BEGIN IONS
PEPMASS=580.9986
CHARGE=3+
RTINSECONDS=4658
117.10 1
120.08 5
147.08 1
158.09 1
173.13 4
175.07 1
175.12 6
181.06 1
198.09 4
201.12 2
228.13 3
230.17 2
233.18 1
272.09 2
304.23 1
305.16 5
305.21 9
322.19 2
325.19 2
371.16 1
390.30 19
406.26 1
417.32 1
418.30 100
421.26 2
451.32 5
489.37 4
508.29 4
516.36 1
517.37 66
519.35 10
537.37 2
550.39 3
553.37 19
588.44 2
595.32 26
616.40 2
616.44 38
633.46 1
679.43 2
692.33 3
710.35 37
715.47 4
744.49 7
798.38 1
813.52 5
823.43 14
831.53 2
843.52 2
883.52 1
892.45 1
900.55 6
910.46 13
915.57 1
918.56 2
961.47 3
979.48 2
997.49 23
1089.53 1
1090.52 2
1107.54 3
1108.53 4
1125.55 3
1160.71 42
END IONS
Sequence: (tmtpro)-LVVQSSIDSSVFR (99%)
Mods: a TMTpro tag on the N-terminus
Theoretical neutral mass: 1739.9742 Da
Matched intensity: 78%
Cleavages seen: 12 of 12
Protein's organism: Rattus norvegicus
What each peak is:
120.08 Imm-F
147.08 internal SS-CO
158.09 y(1)-NH3
173.13 internal SI-CO
175.07 internal SS
175.12 y(1)
201.12 internal SI
228.13 internal VQ
305.16 y(2)-NH3
305.21 cleaved tag
322.19 y(2)
390.30 a(1)
418.30 b(1)
421.26 y(3)
489.37 a(2)
508.29 y(4)
517.37 b(2)
588.44 a(3)
595.32 y(5)
616.44 b(3)
692.33 y(6)-H2O
710.35 y(6)
744.49 b(4)
813.52 b(5)-H2O
823.43 y(7)
831.53 b(5)
892.45 y(8)-H2O
900.55 b(6)-H2O
910.46 y(8)
918.56 b(6)
979.48 y(9)-H2O
997.49 y(9)
1107.54 y(10)-H2O
1108.53 y(10)-NH3
1125.55 y(10)

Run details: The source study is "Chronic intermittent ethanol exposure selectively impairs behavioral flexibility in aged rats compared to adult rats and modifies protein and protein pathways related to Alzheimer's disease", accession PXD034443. The biological source of the sample is Rattus norvegicus. Recorded for this sample: material: hippocampus; time: aged (70 weeks old at start); tmt mix: ethanol gavage and water gavage rats; fraction: 10. Proteolysis: trypsin. The peptides were measured on Q Exactive HF.